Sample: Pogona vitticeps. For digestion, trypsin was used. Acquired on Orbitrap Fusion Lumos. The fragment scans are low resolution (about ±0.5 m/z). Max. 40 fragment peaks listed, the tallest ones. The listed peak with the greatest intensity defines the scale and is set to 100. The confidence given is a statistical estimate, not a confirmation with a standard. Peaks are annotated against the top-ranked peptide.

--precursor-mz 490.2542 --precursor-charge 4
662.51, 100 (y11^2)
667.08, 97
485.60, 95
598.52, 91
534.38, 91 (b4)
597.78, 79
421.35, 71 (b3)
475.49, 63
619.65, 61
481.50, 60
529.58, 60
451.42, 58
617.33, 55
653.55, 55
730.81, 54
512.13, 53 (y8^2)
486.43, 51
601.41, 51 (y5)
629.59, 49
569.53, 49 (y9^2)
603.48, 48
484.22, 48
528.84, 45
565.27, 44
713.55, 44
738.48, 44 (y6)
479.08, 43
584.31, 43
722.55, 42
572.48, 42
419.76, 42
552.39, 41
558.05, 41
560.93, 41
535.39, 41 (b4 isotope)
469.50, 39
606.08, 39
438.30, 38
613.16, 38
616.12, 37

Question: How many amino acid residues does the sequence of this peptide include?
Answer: It contains 16 residues.

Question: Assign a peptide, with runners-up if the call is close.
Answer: RYTLTEGDFHHLKNAR, 99%

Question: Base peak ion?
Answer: The ion y11^2 accounts for m/z 662.51: the last 11 residues (EGDFHHLKNAR), charge 2+.

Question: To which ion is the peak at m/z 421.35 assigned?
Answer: Assignment for m/z 421.35: b3, i.e. the first 3 residues (RYT), charge 1+.

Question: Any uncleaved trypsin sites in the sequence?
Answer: The count is 2, after R1 and K13.